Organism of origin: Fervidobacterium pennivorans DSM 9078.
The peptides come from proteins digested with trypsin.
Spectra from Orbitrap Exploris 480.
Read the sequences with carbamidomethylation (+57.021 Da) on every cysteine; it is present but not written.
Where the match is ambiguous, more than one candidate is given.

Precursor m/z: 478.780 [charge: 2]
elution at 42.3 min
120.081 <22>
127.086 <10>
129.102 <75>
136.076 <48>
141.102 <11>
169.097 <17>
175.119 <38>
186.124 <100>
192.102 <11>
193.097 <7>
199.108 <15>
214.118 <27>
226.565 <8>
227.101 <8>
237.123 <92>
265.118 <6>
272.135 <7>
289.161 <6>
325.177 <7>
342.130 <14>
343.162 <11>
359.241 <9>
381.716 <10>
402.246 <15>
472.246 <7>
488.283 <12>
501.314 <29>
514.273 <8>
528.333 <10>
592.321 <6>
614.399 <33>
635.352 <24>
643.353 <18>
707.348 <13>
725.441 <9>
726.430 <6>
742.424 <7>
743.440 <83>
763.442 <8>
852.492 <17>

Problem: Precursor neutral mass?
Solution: 955.545 Da; that is (m/z − 1.00728) times 2.

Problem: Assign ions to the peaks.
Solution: 175.119 [y1 +R], 289.161 [y2 +N], 402.246 [y3 +I], 501.314 [y4 +V], 614.399 [y5 +I], 743.440 [y6 +E], 214.118 [b2 +NV], 343.162 [b3 +E], 272.135 [y2-NH3], 186.124 [a2]

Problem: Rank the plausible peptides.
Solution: NVEIVINR
ID confidence: 99%

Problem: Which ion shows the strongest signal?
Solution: m/z 186.124 is labelled a2, which refers to the first 2 residues (NV), charge 1+, minus CO.

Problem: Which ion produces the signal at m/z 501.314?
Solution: At m/z 501.314 the ion is y4, which denotes the last 4 residues (VINR), charge 1+.

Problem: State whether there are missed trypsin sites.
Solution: Count: 0.